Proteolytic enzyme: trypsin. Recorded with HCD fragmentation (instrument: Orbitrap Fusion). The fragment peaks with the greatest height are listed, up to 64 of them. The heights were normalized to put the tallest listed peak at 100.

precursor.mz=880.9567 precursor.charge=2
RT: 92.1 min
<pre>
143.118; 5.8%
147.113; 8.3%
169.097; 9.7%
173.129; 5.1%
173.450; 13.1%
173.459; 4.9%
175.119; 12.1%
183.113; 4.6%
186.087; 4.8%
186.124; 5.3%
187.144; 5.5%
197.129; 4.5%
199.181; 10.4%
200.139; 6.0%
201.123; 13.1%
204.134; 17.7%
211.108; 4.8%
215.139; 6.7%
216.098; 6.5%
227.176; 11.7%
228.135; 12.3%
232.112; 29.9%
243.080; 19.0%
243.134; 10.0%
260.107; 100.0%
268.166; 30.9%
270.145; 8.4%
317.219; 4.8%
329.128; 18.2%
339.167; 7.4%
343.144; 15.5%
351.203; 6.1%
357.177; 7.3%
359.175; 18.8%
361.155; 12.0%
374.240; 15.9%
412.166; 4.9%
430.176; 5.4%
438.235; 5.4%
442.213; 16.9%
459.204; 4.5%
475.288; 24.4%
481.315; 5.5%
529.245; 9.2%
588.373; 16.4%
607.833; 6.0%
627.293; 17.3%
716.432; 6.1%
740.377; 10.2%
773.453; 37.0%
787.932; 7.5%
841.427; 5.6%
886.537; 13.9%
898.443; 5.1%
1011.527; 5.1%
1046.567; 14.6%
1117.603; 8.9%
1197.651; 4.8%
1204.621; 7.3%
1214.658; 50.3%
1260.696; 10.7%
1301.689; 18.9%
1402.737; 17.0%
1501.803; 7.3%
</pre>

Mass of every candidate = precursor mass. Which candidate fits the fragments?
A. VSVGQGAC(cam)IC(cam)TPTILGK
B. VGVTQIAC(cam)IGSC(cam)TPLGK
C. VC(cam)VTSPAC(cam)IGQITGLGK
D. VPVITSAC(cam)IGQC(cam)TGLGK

(C)

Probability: 0.99
Matched peaks: 147.113 = y1 | 169.097 = internal PA | 173.129 = internal VT-CO | 183.113 = internal VT-H2O | 186.087 = internal GQ | 186.124 = y2-H2O | 187.144 = internal IT-CO | 197.129 = internal IT-H2O | 201.123 = internal VT | 204.134 = y2 | 215.139 = internal IT | 228.135 = internal GLG | 232.112 = a2 | 260.107 = b2 | 317.219 = y3 | 329.128 = internal PAC(cam) | 343.144 = internal C(cam)VT-H2O | 357.177 = internal TSPA | 359.175 = b3 | 361.155 = internal C(cam)VT | 374.240 = y4 | 442.213 = b4-H2O | 459.204 = internal C(cam)IGQ | 475.288 = y5 | 529.245 = b5-H2O | 588.373 = y6 | 607.833 = y12^2 | 627.293 = internal PAC(cam)IGQ | 716.432 = y7 | 773.453 = y8 | 886.537 = y9 | 1046.567 = y10 | 1117.603 = y11 | 1214.658 = y12 | 1301.689 = y13 | 1402.737 = y14 | 1501.803 = y15